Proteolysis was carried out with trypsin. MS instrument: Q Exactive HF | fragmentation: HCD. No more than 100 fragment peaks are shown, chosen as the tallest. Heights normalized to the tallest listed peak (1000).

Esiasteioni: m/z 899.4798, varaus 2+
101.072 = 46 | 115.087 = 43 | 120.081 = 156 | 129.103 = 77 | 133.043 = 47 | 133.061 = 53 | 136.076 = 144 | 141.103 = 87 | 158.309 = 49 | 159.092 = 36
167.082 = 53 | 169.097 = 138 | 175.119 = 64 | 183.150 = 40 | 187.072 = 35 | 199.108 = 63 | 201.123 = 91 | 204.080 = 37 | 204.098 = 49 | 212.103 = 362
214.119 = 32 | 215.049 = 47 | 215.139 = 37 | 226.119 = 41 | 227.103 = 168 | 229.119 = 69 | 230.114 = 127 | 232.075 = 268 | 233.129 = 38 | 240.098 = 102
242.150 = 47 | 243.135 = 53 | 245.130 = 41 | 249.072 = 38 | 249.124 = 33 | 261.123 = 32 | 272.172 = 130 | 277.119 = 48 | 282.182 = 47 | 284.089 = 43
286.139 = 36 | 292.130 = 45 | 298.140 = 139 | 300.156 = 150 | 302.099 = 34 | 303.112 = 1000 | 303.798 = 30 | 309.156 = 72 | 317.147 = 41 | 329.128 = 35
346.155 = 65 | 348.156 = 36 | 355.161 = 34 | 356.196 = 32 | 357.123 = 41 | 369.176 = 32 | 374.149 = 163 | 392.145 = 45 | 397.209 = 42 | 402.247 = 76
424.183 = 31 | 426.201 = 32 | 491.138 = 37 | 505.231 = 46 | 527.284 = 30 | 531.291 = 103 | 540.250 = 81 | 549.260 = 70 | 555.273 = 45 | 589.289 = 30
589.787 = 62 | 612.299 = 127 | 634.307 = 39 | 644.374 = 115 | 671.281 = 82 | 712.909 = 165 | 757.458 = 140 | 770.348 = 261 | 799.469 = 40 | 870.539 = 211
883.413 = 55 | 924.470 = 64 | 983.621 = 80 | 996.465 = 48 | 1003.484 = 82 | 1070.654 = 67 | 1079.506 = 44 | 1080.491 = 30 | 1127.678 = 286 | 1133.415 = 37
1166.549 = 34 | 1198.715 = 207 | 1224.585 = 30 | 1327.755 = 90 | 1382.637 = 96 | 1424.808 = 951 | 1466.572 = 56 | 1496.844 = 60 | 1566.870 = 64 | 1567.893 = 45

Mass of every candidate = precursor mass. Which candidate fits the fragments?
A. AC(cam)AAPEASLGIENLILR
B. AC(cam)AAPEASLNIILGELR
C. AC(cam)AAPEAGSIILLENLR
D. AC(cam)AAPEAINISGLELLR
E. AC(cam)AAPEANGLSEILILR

C, namely AC(cam)AAPEAGSIILLENLR. b and y ions matched to peaks: 13 for A, 11 for B, 18 for C, 11 for D and 11 for E.

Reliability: confident
Peaks accounted for: 133.043 imm C(cam) | 141.103 int(AP-CO) | 169.097 int(AP) | 175.119 y1 | 199.108 int(PE-CO) | 201.123 int(SI) | 204.080 a2 | 215.139 int(LE-CO) | 227.103 int(PE) | 232.075 b2 | 243.135 int(LE) | 298.140 int(APE) | 303.112 b3 | 346.155 a4 | 355.161 int(PEAG) | 369.176 int(AAPE) | 374.149 b4 | 402.247 y3 | 531.291 y4 | 555.273 int(PEAGSI) | 644.374 y5 | 671.281 b7 | 712.909 y13 2+ | 757.458 y6 | 870.539 y7 | 983.621 y8 | 1070.654 y9 | 1127.678 y10 | 1198.715 y11 | 1327.755 y12 | 1424.808 y13 | 1566.870 y15